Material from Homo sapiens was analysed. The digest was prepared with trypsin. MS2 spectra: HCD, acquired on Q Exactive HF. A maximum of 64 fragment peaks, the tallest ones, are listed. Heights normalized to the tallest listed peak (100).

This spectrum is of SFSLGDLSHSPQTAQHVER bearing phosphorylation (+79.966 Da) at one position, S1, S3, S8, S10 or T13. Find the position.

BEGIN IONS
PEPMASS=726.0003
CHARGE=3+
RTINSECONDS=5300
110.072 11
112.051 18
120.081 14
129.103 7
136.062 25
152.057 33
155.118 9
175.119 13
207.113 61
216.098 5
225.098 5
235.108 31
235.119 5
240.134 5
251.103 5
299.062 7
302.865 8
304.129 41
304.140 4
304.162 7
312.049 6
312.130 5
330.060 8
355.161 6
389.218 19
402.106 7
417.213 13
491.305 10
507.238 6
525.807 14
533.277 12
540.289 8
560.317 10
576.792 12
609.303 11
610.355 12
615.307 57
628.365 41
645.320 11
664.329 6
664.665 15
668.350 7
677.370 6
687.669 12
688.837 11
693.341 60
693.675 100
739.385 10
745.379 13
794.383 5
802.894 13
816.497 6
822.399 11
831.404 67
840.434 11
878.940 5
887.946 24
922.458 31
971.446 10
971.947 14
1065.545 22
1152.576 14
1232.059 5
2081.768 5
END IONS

The residue carrying it is S3: SFS[Phospho]LGDLSHSPQTAQHVER. Agreement with b2 at 235.108 and y17++ at 971.446 is found for S3 but not for S1. For y13++ at 745.379, y14++ at 802.894 and y15++ at 831.404, S3 gives a match and placement on S8 gives none. Fits S3, not S10: y13++ at 745.379, y15++ at 831.404 and y10 at 1152.576.

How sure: 0.99
Annotated peaks:
693.675: precursor-H3PO4+++ 13C
831.404: y15++
207.113: a2
693.341: precursor-H3PO4+++
304.129: b3-H3PO4
922.458: y17-H3PO4++
235.108: b2
887.946: y16++
1065.545: y9
1152.576: y10
120.081: immonium F
971.947: y17++ 13C
175.119: y1
417.213: b4-H3PO4
745.379: y13++
802.894: y14++
533.277: y9++
576.792: y10++
840.434: y7
110.072: immonium H
645.320: y11++
688.837: y12++
822.399: y15-H2O++
971.446: y17++
739.385: y6
540.289: y4
668.350: y5
402.106: b3
304.162: y2
507.238: b10-H3PO4++
794.383: y14-NH3++
878.940: y16-H2O++
225.098: int. SH
312.130: int. SHS